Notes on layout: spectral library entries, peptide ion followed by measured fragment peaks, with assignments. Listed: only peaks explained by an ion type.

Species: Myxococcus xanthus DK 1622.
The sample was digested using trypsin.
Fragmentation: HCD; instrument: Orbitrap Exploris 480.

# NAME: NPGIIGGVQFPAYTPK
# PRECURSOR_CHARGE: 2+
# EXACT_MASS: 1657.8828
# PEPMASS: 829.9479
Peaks
251.114 [6] (b3-18)
252.098 [10] (b3-17)
268.166 [13] (PGI internal)
269.125 [62] (b3)
345.214 [16] (y3)
354.214 [25] (a4)
364.198 [5] (b4-18)
365.182 [21] (b4-17)
381.249 [7] (PGII internal)
382.208 [51] (b4)
467.298 [9] (a5)
478.266 [14] (b5-17)
495.293 [19] (b5)
508.277 [3] (y4)
535.288 [6] (b6-17)
552.316 [6] (b6)
592.309 [4] (b7-17)
609.338 [4] (b7)
639.353 [4] (y12^2)
658.350 [2] (y6-18)
676.367 [37] (y6)
708.410 [6] (b8)
772.927 [30] (y15^2)
820.942 [9] (p-18^2)
821.438 [10] (p-17^2)
823.434 [19] (y7)
836.456 [5] (b9)
933.484 [4] (y8-18)
934.465 [7] (y8-17)
951.495 [19] (y8)
966.505 [4] (b10-17)
983.533 [6] (b10)
1050.562 [10] (y9)
1107.585 [24] (y10)
1146.587 [4] (y11-18)
1164.605 [100] (y11)
1259.681 [3] (y12-18)
1277.689 [84] (y12)
1390.775 [10] (y13)
1447.803 [10] (y14)
Probability correct: 0.99

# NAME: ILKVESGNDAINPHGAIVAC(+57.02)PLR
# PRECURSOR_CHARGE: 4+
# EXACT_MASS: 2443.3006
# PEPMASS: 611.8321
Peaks
385.256 [100] (y3)
428.194 [21] (VAC(+57.02)P internal)
545.286 [66] (y4)
547.300 [86] (y10^2)
595.827 [76] (y11^2)
616.324 [93] (y5)
709.391 [74] (y13^2)
715.389 [53] (y6)
740.052 [44] (y21^3)
744.910 [67] (y14^2)
802.424 [43] (y15^2)
808.926 [21] (b16^2)
865.470 [29] (b17^2)
956.529 [88] (y9)
1190.646 [30] (y11)
Probability correct: 0.99

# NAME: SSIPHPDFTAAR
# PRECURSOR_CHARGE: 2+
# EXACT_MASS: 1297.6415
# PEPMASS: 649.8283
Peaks
270.145 [9] (b3-18)
457.728 [14] (y8^2)
494.275 [3] (a5)
506.254 [54] (y9^2)
522.266 [7] (b5)
562.796 [5] (y10^2)
565.310 [9] (y5)
640.829 [7] (p-18^2)
680.335 [3] (y6)
777.389 [100] (y7)
914.451 [11] (y8)
1011.500 [42] (y9)
Probability correct: 0.99